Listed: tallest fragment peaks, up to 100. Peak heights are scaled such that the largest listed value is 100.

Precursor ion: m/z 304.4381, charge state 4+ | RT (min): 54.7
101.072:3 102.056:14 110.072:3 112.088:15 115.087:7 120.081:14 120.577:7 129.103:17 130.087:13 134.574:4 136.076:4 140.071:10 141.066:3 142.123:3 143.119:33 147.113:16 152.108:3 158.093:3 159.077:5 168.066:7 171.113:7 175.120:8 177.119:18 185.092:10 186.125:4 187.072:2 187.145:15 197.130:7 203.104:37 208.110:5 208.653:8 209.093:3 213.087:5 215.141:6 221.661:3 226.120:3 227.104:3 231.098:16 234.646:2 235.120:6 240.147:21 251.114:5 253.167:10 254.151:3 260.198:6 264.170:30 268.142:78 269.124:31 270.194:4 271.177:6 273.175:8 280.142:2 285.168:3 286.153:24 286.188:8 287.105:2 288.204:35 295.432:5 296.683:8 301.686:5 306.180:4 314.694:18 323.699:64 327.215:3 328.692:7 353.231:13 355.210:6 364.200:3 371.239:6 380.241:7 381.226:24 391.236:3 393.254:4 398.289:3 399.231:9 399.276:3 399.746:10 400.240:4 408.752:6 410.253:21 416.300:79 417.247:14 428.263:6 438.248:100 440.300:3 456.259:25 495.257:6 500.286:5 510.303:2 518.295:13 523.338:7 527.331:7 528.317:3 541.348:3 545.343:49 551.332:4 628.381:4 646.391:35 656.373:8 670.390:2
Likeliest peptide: ERLGLTEIRK
Match confidence: secure
Modified residues: none; Error: +7.4 ppm; Bond coverage: 7 of 9; Source protein: U4/U6 small nuclear ribonucleoprotein Prp31 (PRPF31, Q8WWY3); Residues: 364-373; Taxon: Homo sapiens; Residues whose order the peaks leave open: E1-R2, I8-R9
Fragment ions: y(1)+ 147.113, y(3)+ 416.300, y(3)++ 208.653, y(4)+ 545.343, y(4)++ 273.175, y(5)+ 646.391, y(5)++ 323.699, y(6)++ 380.241, y(7)++ 408.752, b(2)+ 286.153, b(4)+ 456.259, b(6)+ 670.390, y(1)-H2O+ 129.103, y(1)-NH3+ 130.087, y(2)-NH3+ 286.188, y(3)-H2O+ 398.289, y(3)-NH3+ 399.276, y(4)-H2O+ 527.331, y(4)-NH3+ 528.317, y(4)-H2O++ 264.170, y(5)-H2O+ 628.381, y(5)-H2O++ 314.694, y(7)-H2O++ 399.746, y(7)-NH3++ 400.240, b(2)-H2O+ 268.142, b(2)-NH3+ 269.124, b(2)-H2O++ 134.574, b(3)-H2O+ 381.226, b(4)-H2O+ 438.248, b(5)-H2O+ 551.332, a(1)+ 102.056, a(3)+ 371.239, a(4)+ 428.263, int(LG-CO) 143.119, int(LG) 171.113, int(LT-CO) 187.145, int(LT-H2O) 197.130, int(TE-CO) 203.104, int(TE-H2O) 213.087, int(LT) 215.141, int(TE) 231.098, int(RL) 270.194, int(RLG) 327.215, int(RLGL) 440.300, int(TEIR) 500.286, imm(R-NH3) 112.088

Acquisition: The sample was obtained from Homo sapiens. Conditions of this sample: method: Q Exactive, LC-MS/MS. The protease here was trypsin. The experiment used HCD for fragmentation.